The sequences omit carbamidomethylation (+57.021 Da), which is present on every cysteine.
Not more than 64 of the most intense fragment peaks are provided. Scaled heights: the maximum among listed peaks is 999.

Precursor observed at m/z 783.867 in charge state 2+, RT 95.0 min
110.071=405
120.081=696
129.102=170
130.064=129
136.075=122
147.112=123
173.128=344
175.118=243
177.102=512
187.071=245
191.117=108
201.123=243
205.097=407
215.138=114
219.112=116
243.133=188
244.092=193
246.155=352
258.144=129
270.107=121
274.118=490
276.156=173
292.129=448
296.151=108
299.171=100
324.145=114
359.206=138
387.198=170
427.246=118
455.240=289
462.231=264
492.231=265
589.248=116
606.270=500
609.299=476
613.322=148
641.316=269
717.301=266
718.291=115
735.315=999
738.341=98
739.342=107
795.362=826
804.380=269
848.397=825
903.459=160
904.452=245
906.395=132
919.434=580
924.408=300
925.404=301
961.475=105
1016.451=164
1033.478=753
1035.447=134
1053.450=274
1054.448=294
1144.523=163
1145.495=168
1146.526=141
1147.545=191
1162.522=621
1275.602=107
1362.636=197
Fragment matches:
| m/z | ion |
|---|---|
| 147.11 | y1 |
| 276.16 | y2 |
| 492.23 | y4 |
| 606.27 | y5 |
| 735.32 | y6 |
| 848.40 | y7 |
| 919.43 | y8 |
| 1033.48 | y9 |
| 1275.60 | y11 |
| 1362.64 | y12 |
| 205.10 | b2 |
| 292.13 | b3 |
| 129.10 | y1-H2O |
| 258.14 | y2-H2O |
| 589.25 | y5-NH3 |
| 717.30 | y6-H2O |
| 718.29 | y6-NH3 |
| 1016.45 | y9-NH3 |
| 274.12 | b3-H2O |
| 387.20 | b4-H2O |
| 1144.52 | b11-H2O |
| 177.10 | a2 |
| 173.13 | int(SL-CO) |
| 201.12 | int(SL) |
| 215.14 | int(LE-CO) |
| 243.13 | int(LE) |
| 244.09 | int(EN) |
| 299.17 | int(NAI) |
| 120.08 | imm. F |
Plausible peptides:
#1 GFSLENAIENSEEK - near certain, 99%
PTMs: none; Monoisotopic mass: 1565.7209 Da; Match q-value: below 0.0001; Precursor neutral mass: 1565.719 Da; Residues the ladder does not order: G1-F2, L4-E5, S11-E12
Another precursor seems to contribute: AFVHWYVGEGM(+15.99)EEGEFSEAR (3+), giving y1 175.12, b2 219.11, y2 246.16, b4 455.24, y4 462.23, y5 609.30, b5 641.32, y6 738.34, y7 795.36, b6 804.38, y8 924.41, y9 1053.45

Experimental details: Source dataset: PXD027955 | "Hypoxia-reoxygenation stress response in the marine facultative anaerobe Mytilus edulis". Sampled organism(s): Mytilus edulis. Sample conditions: material: digestive gland mitochondria; extract: phosphoprotein enrichment; treatment: normoxic control. Protein digestion was performed with trypsin. The peptides were measured on Q Exactive.